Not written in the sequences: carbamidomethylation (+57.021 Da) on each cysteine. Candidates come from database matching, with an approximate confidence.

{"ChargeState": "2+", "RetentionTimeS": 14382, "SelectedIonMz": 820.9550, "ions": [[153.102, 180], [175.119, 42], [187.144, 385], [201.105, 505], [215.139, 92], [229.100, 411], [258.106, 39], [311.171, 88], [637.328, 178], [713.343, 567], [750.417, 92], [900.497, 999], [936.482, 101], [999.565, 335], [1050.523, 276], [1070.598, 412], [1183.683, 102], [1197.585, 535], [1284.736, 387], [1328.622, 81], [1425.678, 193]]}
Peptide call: EAGVTLAVPELLAAMR
Certainty: probable, 90%
Competing matches: -
Molecular formula: C72H125N19O22S
Calculated monoisotopic mass: 1639.8967 Da
Mass error: -0.8 ppm
From protein: ATP-dependent dethiobiotin synthetase BioD (bioD, Q88QW8)
Location: 89-104
Organism: Pseudomonas putida
Order not shown by the fragments: E1-G3, P9-M15
Annotation:
| m/z | ion |
|---|---|
| 175.119 | y1 |
| 258.106 | b3 |
| 900.497 | y8 |
| 999.565 | y9 |
| 1070.598 | y10 |
| 1183.683 | y11 |
| 1284.736 | y12 |
Probably co-isolated: TLPMFNDALSFVER (2+), giving b2 215.139, y5 637.328, y6 750.417, y8 936.482, y9 1050.523, y10 1197.585, y11 1328.622, y12 1425.678

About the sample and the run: The sample comes from Pseudomonas putida KT2440. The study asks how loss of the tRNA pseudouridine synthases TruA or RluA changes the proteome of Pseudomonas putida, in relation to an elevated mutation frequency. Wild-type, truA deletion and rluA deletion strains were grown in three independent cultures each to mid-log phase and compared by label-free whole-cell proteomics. The sample: strain: PaW85 (KT2440 isogenic); material: whole cells; genotype: wild type; medium: M9 glucose + casamino acids; time: mid-log phase. Digestion of the proteins employed trypsin. The measurements were made on LTQ Orbitrap XL.